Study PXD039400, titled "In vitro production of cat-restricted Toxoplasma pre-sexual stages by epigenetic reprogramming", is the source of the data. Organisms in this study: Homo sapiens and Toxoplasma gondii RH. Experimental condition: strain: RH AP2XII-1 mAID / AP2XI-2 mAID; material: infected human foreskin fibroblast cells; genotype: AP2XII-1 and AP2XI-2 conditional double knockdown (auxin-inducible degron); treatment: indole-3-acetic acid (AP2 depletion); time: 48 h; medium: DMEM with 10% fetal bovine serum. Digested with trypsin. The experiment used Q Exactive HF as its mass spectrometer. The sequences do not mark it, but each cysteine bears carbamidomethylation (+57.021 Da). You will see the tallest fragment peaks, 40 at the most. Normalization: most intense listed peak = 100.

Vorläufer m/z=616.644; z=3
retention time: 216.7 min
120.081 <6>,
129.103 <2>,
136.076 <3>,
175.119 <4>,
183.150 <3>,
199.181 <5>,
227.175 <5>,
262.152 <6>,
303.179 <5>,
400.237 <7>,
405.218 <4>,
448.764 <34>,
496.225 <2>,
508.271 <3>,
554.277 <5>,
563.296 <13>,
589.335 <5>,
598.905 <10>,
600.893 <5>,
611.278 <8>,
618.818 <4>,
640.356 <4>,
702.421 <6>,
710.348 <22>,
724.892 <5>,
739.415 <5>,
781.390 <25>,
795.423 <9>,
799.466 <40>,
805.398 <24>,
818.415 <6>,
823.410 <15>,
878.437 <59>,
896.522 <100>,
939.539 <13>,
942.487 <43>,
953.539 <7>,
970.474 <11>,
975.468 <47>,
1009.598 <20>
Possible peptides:
1. TRFPFSSFPAVSFDSR, probability 0.99
Molecular formula: C86H122N22O24 | Matched intensity: 37% | Bond coverage: 7 of 15 | Protein match: DnaK family domain containing protein (BN1205_012935, A0A125YRM9) | Residues: 143-158 | Precursor neutral mass: 1846.910 Da | Order not fixed by the main ion series: T1-S7, S12-D14
Labelled peaks:
120.081 <6> F immonium,
129.103 <2> ?,
136.076 <3> ?,
175.119 <4> y_1,
183.150 <3> ?,
199.181 <5> ?,
227.175 <5> ?,
262.152 <6> y_2,
303.179 <5> ?,
400.237 <7> ?,
405.218 <4> ?,
448.764 <34> ?,
496.225 <2> ?,
508.271 <3> ?,
554.277 <5> ?,
563.296 <13> ?,
589.335 <5> ?,
598.905 <10> ?,
600.893 <5> ?,
611.278 <8> y_5,
618.818 <4> ?,
640.356 <4> ?,
702.421 <6> ?,
710.348 <22> y_6,
724.892 <5> ?,
739.415 <5> ?,
781.390 <25> y_7,
795.423 <9> ?,
799.466 <40> ?,
805.398 <24> b_7-H2O,
818.415 <6> ?,
823.410 <15> b_7,
878.437 <59> y_8,
896.522 <100> ?,
939.539 <13> ?,
942.487 <43> a_8,
953.539 <7> ?,
970.474 <11> b_8,
975.468 <47> ?,
1009.598 <20> ?